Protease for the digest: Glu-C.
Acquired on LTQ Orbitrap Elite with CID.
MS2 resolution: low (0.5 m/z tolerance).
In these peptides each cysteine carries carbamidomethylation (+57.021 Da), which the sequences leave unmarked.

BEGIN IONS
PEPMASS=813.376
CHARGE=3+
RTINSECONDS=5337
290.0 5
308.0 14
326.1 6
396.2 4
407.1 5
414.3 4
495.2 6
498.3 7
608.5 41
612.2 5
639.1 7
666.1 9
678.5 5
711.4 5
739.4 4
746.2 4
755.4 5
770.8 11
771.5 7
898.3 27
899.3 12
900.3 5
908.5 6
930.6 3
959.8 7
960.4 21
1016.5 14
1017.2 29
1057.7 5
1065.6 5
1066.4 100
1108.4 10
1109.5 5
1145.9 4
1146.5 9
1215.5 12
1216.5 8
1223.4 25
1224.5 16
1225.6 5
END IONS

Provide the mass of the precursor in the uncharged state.
The calculation (m/z − 1.00728) × 3 returns 2437.106 Da.

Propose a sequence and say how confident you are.
HWSPMSGDPLDPTSKPGQIVCE
Match confidence: secure

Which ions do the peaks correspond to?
[(308.0, "y2+"), (407.1, "y3+"), (1215.5, "y11+"), (608.5, "y11++"), (666.1, "y12++"), (770.8, "y14++"), (639.1, "b5+"), (898.3, "b8+"), (498.3, "b9++"), (1108.4, "b10+"), (1223.4, "b11+"), (612.2, "b11++"), (711.4, "b13++"), (960.4, "b18++"), (1016.5, "b19++"), (1066.4, "b20++"), (1146.5, "b21++"), (290.0, "y2-H2O+"), (899.3, "b8+ 13C"), (1109.5, "b10+ 13C"), (1216.5, "y11+ 13C"), (1224.5, "b11+ 13C")]

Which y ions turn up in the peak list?
y2, y3, y11, y12 and y14.

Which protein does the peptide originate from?
Elongation factor 2 (eft201, O14460), residues 800 to 821.